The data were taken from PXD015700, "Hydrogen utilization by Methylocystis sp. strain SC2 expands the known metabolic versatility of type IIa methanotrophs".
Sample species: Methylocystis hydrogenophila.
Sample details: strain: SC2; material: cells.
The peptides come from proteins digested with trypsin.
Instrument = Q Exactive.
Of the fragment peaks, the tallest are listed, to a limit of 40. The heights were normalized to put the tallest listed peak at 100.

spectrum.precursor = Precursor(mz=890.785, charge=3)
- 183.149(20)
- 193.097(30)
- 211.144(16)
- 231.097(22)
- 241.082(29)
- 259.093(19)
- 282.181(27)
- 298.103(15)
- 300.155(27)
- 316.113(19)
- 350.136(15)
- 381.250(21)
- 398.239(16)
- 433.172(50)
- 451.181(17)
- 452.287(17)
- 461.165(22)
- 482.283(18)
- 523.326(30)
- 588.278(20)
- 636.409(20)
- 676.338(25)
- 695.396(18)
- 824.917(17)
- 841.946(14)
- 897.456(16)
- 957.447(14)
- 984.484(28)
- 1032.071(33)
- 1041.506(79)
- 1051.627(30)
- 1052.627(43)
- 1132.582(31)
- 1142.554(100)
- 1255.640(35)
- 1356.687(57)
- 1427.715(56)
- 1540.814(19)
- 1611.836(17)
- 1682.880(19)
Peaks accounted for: internal PL-CO at 183.149; internal PL at 211.144; a2 at 231.097; b2-H2O at 241.082; b2 at 259.093; internal PLA at 282.181; b3-H2O at 298.103; b3 at 316.113; internal EGY at 350.136; internal PLAV at 381.250; internal PLAVA at 452.287; b4-H2O at 461.165; y4 at 482.283; internal PLAVAA at 523.326; y6 at 695.396; y17^2 at 841.946; y8 at 897.456; y9 at 984.484; y21^2 at 1032.071; y10 at 1041.506; y11 at 1142.554; y12 at 1255.640; y13 at 1356.687; y14 at 1427.715; y15 at 1540.814; y16 at 1611.836; y17 at 1682.880
Peptide candidates:
* EEGYEPLAVAALATLTGSSDNVHAVR (very strong)
Formula: C115H184N32O41; Theoretical neutral mass: 2669.3297 Da; Cleavages seen: 15 of 25; From protein: Glutamate--tRNA ligase (gltX, A0ABX6EJR6); Neutral mass: 2669.333 Da; Order taken from the database: Y4-E5, P6-V9, S19-D20, N21-V22, H23-R26